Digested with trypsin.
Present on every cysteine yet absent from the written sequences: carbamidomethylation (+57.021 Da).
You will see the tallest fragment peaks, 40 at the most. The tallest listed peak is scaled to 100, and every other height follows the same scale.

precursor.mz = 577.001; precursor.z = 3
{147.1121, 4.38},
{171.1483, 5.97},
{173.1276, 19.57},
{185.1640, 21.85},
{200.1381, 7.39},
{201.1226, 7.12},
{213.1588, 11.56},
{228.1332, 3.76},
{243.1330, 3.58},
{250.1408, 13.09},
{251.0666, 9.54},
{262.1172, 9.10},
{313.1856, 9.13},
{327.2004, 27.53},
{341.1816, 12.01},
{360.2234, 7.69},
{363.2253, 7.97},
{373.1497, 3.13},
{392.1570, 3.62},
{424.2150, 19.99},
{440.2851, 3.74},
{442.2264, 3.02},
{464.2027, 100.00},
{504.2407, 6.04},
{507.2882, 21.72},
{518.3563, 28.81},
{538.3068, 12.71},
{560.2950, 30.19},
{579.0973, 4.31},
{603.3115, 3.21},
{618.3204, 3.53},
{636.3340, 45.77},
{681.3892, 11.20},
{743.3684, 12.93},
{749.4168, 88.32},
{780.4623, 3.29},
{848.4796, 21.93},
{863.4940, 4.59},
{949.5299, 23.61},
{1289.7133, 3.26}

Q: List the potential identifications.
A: {"VLNLPSGVTVLEFNVK": "secure, 99%"}

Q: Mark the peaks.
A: y6 = 749.4168; y5 = 636.3340; b3 = 327.2004; y8 = 949.5299; y7 = 848.4796; a2 = 185.1640; y4 = 507.2882; VT-CO internal = 173.1276; PSGV internal = 341.1816; b2 = 213.1588; b7 = 681.3892; FN internal = 262.1172; y3 = 360.2234; LN-CO internal = 200.1381; VT internal = 201.1226; LEFN internal = 504.2407; b9-H2O = 863.4940; y1 = 147.1121; LN internal = 228.1332; b4 = 440.2851; LE internal = 243.1330; y5-H2O = 618.3204; b8 = 780.4623; y12 = 1289.7133; PSGVT internal = 442.2264